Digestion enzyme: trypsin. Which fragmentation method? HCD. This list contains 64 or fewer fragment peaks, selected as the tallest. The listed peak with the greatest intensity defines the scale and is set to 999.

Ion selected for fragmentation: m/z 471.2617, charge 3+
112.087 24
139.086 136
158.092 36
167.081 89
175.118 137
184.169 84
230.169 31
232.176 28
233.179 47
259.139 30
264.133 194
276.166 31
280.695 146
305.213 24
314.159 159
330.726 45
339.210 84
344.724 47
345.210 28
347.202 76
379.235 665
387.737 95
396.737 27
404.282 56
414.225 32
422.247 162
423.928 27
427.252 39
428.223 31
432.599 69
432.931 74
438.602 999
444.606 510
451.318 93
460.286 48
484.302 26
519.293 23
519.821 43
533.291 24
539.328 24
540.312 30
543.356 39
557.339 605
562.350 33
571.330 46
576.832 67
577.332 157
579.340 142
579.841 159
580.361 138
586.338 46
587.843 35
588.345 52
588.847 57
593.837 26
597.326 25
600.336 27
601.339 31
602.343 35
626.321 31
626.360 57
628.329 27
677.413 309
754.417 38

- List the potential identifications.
  - (tmtpro)-VRQS(ph)PLATR, probability 99%

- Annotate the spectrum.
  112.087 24 immonium R-NH3
139.086 136 unknown
158.092 36 y1-NH3
167.081 89 unknown
175.118 137 y1
184.169 84 unknown
230.169 31 unknown
232.176 28 unknown
233.179 47 unknown
259.139 30 y2-NH3
264.133 194 unknown
276.166 31 y2
280.695 146 b2^2
305.213 24 whole tag
314.159 159 unknown
330.726 45 unknown
339.210 84 unknown
344.724 47 b3^2
345.210 28 unknown
347.202 76 y3
379.235 665 b4-H3PO4^2
387.737 95 unknown
396.737 27 unknown
404.282 56 b1
414.225 32 unknown
422.247 162 unknown
423.928 27 unknown
427.252 39 unknown
428.223 31 b4^2
432.599 69 unknown
432.931 74 unknown
438.602 999 precursor-H3PO4^3
444.606 510 unknown
451.318 93 unknown
460.286 48 y4
484.302 26 b6-H3PO4^2
519.293 23 unknown
519.821 43 b7-H3PO4^2
533.291 24 b6^2
539.328 24 y5-H2O
540.312 30 y5-NH3
543.356 39 b2-NH3
557.339 605 y5
562.350 33 unknown
571.330 46 unknown
576.832 67 unknown
577.332 157 unknown
579.340 142 unknown
579.841 159 unknown
580.361 138 unknown
586.338 46 unknown
587.843 35 unknown
588.345 52 unknown
588.847 57 unknown
593.837 26 unknown
597.326 25 unknown
600.336 27 unknown
601.339 31 unknown
602.343 35 unknown
626.321 31 unknown
626.360 57 y6-H3PO4
628.329 27 unknown
677.413 309 unknown
754.417 38 y7-H3PO4

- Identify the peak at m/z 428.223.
  That's b4^2 at m/z 428.223, in other words the first 4 residues (VRQS), charge 2+.